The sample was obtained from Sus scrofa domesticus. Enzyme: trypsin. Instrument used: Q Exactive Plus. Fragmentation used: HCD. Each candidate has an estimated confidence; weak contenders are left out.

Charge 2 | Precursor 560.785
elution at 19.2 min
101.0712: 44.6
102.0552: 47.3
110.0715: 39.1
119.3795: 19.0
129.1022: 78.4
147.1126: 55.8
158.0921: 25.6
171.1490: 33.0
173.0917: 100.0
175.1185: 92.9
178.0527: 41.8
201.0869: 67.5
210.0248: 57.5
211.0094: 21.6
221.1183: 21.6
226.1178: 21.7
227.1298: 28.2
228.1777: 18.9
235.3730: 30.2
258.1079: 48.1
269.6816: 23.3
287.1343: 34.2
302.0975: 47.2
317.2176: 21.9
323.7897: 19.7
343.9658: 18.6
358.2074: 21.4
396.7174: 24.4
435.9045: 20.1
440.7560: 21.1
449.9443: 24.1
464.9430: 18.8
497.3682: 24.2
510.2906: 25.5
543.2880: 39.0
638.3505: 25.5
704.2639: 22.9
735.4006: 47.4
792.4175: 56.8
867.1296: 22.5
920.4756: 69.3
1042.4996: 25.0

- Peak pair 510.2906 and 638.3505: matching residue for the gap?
  Gap of 128.0599 observed, consistent with residue mass 128.0586 for glutamine (Q).

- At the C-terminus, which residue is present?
  K = lysine.

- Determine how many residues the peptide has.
  Peptide length = 11 residues.

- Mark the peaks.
  101.0712 Q immonium | 102.0552 E immonium | 129.1022 y1-H2O | 147.1126 y1 | 173.0917 a2 | 201.0869 b2 | 226.1178 int. AGP | 258.1079 b3 | 396.7174 y7++ | 510.2906 y4 | 638.3505 y5 | 735.4006 y6 | 792.4175 y7 | 920.4756 y9

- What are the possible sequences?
  AEGAGPQYVTK
Confidence: confident, 99%

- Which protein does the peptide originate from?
  protein-ribulosamine 3-kinase (A0A8D1JS46), residues 305 to 315 (shared; other genes: 9).

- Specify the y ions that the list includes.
  y1, y4, y5, y6, y7 and y9.

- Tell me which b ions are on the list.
  b2 and b3.

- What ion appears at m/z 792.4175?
  That's y7 at m/z 792.4175, in other words the last 7 residues (GPQYVTK), charge 1+.